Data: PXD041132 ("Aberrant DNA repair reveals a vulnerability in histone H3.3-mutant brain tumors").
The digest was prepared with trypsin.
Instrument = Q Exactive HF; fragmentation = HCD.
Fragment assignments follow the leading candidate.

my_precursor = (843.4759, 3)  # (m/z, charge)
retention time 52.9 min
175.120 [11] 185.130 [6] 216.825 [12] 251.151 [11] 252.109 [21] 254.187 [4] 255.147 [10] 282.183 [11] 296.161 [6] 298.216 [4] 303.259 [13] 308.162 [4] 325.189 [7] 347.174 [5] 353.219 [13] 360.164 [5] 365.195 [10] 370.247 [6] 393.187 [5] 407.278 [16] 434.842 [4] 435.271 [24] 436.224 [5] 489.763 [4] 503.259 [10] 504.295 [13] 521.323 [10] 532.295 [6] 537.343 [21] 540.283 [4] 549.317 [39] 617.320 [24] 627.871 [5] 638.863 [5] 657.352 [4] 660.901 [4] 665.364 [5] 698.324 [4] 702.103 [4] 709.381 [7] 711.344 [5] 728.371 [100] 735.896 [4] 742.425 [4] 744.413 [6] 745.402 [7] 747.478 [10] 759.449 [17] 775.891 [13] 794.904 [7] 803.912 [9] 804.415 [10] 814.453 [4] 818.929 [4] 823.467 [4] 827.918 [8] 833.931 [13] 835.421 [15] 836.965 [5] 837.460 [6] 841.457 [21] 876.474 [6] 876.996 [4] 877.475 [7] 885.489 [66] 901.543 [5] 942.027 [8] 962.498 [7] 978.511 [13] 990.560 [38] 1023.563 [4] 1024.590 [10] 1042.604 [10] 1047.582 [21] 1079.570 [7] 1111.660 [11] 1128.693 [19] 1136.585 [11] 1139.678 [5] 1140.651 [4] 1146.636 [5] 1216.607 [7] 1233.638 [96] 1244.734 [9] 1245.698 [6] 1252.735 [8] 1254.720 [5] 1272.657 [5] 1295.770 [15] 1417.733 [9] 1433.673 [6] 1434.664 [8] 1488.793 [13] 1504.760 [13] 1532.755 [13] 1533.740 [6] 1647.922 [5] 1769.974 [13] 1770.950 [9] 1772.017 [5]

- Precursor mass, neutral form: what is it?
  Mass (neutral) 2527.406 Da, computed as (m/z − 1.00728) × 3.

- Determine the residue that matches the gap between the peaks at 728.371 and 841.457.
  Subtraction gives 113.086, which matches the residue mass of leucine or isoleucine (L/I) (113.084).

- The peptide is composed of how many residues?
  The peptide has 23 residues.

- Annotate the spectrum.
  175.120	y1
503.259	y5
728.371	y7
841.457	y8
978.511	y9
489.763	y9(2+)
1079.570	y10
540.283	y10(2+)
1136.585	y11
1233.638	y12
617.320	y12(2+)
709.381	y13(2+)
1488.793	y14
836.965	y15(2+)
1769.974	y16
885.489	y16(2+)
942.027	y17(2+)
990.560	y18(2+)
1047.582	y19(2+)
744.413	y20(3+)
185.130	b2
298.216	b3
435.271	b4
549.317	b5
759.449	b7
1111.660	b10
1295.770	b11
711.344	y7-NH3
1216.607	y12-NH3
735.896	y14-H2O(2+)
876.474	y16-H2O(2+)
532.295	b5-NH3
742.425	b7-NH3
407.278	a4
521.323	a5
837.460	prec-H2O(3+)
251.151	internal-LH
252.109	internal-HN
254.187	internal-PK(+56.03)-CO
282.183	internal-PK(+56.03)
325.189	internal-NPL
353.219	internal-PK(+56.03)A
365.195	internal-LHN
393.187	internal-PGTH
537.343	internal-PK(+56.03)AK(+56.03)
747.478	internal-PLPK(+56.03)AK(+56.03)

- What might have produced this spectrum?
  LALHNPLPK(+56.03)AK(+56.03)PGTHLPQGPSSR - fairly confident, 90%